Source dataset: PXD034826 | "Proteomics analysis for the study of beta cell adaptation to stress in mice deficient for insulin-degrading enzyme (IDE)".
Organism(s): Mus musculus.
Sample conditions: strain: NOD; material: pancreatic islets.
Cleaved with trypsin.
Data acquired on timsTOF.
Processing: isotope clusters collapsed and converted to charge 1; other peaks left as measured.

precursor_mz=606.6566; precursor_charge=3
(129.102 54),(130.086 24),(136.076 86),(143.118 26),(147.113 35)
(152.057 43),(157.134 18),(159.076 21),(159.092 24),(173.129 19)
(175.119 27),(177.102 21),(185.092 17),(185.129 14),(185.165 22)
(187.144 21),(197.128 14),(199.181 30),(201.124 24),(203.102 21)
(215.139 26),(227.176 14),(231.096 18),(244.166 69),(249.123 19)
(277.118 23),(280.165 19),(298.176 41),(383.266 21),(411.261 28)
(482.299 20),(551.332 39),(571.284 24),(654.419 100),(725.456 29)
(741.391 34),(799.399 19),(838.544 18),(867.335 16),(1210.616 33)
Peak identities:
654.42	y6
136.08	imm Y
244.17	y2
129.10	y1-H2O
298.18	internal PSL
147.11	y1
725.46	y7
411.26	y8-NH3++
130.09	y1-NH3
203.10	a2
280.17	internal PSL-H2O
231.10	b2
838.54	y8
867.34	b8
Putative IDs:
  TEAESYEGLLAPSLIPK [0.90]
Modified residues: none; Mass error: +1.2 ppm; Precursor neutral mass: 1816.948 Da; Order not fixed by the main ion series: T1-E2, A3-G8, P12-I15